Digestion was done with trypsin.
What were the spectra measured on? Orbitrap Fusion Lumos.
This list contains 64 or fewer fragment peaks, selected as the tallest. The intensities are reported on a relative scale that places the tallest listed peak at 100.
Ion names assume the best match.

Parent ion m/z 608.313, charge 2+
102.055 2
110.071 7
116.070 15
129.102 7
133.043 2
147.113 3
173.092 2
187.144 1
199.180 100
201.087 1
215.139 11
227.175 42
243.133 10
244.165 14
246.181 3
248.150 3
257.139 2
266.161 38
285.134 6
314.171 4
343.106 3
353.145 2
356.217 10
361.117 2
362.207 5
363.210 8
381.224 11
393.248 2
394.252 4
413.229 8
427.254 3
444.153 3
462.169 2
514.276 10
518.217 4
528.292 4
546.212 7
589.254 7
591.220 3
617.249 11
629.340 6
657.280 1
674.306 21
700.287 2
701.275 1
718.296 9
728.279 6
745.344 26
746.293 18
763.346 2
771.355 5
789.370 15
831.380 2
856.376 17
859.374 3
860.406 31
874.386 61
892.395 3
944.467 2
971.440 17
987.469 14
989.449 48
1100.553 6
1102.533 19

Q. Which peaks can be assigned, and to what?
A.
y(1) 116.07
y(2) 244.17
y(3) 381.22
y(4) 528.29
y(5) 629.34
y(6) 789.37
y(7) 860.41
y(8) 989.45
y(9) 1102.53
b(2) 227.18
b(3) 356.22
b(4) 427.25
b(9) 1100.55
y(6)-H2O 771.36
y(8)-H2O 971.44
a(2) 199.18
internal EA-CO 173.09
internal EA 201.09
internal LE-CO 215.14
internal LE 243.13
internal FH-CO 257.14
internal HK 266.16
internal FH 285.13
internal LEA 314.17
internal EAC[Carbamidomethyl]-H2O 343.11
internal EAC[Carbamidomethyl] 361.12
internal FHK 413.23
internal TFHK 514.28
internal C[Carbamidomethyl]TFH 546.21
Imm-E 102.06
Imm-H 110.07
Imm-C(cam) 133.04

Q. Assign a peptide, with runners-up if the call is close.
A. LLEAC[Carbamidomethyl]TFHKP, probability 0.99